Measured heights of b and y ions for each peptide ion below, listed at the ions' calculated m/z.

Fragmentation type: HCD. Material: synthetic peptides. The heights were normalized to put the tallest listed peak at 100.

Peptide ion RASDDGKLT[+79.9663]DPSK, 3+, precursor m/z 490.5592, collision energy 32
147.113|19.0 <y1>
234.145|18.0 <y2>
315.178|2.0 <b3>
331.198|100.0 <y3>
365.678|2.0 <b7(2+)>
422.220|14.0 <b8(2+)>
430.204|27.0 <b4>
446.225|7.0 <y4>
463.223|7.0 <y8(2+)>
520.737|2.0 <y9(2+)>
545.231|59.0 <b5>
570.240|24.0 <b10(2+)>
602.253|37.0 <b6>
730.348|21.0 <b7>
740.323|2.0 <y6>

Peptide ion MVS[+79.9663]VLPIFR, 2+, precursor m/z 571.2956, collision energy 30
175.119|5.0 <y1>
231.116|24.0 <b2>
266.666|4.0 <y4(2+)>
322.187|5.0 <y2>
323.208|2.0 <y5(2+)>
398.115|9.0 <b3>
435.271|2.0 <y3>
497.183|3.0 <b4>
505.775|2.0 <y8(2+)>
532.324|100.0 <y4>
610.267|2.0 <b5>
645.408|53.0 <y5>
744.477|17.0 <y6>
911.475|45.0 <y7>

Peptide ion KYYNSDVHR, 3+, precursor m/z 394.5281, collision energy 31
156.593|31.0 <y2(2+)>
175.119|77.0 <y1>
206.127|46.0 <y3(2+)>
263.640|5.0 <y4(2+)>
292.166|7.0 <b2>
307.156|9.0 <y5(2+)>
312.178|100.0 <y2>
364.178|7.0 <y6(2+)>
411.246|70.0 <y3>
445.709|11.0 <y7(2+)>
455.229|15.0 <b3>
526.273|36.0 <y4>
569.272|4.0 <b4>
613.305|37.0 <y5>
656.304|3.0 <b5>
727.348|51.0 <y6>
771.331|13.0 <b6>
890.411|15.0 <y7>

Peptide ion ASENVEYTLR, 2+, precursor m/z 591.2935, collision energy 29
159.076|32.0 <b2>
175.119|9.0 <y1>
288.119|12.0 <b3>
288.203|6.0 <y2>
389.251|17.0 <y3>
390.716|2.0 <y6(2+)>
402.162|12.0 <b4>
501.230|10.0 <b5>
512.259|2.0 <y8(2+)>
552.314|43.0 <y4>
681.357|100.0 <y5>
780.425|37.0 <y6>
894.468|51.0 <y7>
1007.468|4.0 <b9>
1023.511|27.0 <y8>

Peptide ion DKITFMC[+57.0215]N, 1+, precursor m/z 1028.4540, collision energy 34
133.061|3.0 <y1>
244.129|42.0 <b2>
293.091|100.0 <y2>
357.213|33.0 <b3>
424.132|35.0 <y3>
458.261|30.0 <b4>
571.200|8.0 <y4>
605.329|29.0 <b5>
672.248|8.0 <y5>
736.370|20.0 <b6>
785.332|3.0 <y6>
896.400|8.0 <b7>
913.427|2.0 <y7>

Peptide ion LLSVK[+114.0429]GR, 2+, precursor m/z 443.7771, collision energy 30
175.119|11.0 <y1>
227.175|15.0 <b2>
232.140|6.0 <y2>
287.177|2.0 <y4(2+)>
314.207|5.0 <b3>
330.693|5.0 <y5(2+)>
387.235|9.0 <y6(2+)>
474.278|29.0 <y3>
573.347|14.0 <y4>
660.379|100.0 <y5>
773.463|16.0 <y6>

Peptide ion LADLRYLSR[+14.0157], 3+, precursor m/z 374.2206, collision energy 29
185.128|3.0 <b2>
189.135|5.0 <y1>
276.167|2.0 <y2>
354.711|1.0 <y5(2+)>
389.251|3.0 <y3>
411.253|100.0 <y6(2+)>
468.767|27.0 <y7(2+)>
504.285|44.0 <y8(2+)>
552.314|9.0 <y4>

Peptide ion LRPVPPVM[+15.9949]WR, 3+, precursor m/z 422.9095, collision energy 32
175.119|7.0 <y1>
233.660|3.0 <b4(2+)>
270.192|8.0 <b2>
282.187|30.0 <b5(2+)>
330.713|2.0 <b6(2+)>
352.681|5.0 <y5(2+)>
361.198|6.0 <y2>
367.245|4.0 <b3>
401.207|7.0 <y6(2+)>
466.314|100.0 <b4>
508.234|15.0 <y3>
563.366|2.0 <b5>
607.302|8.0 <y4>
704.355|24.0 <y5>
801.408|1.0 <y6>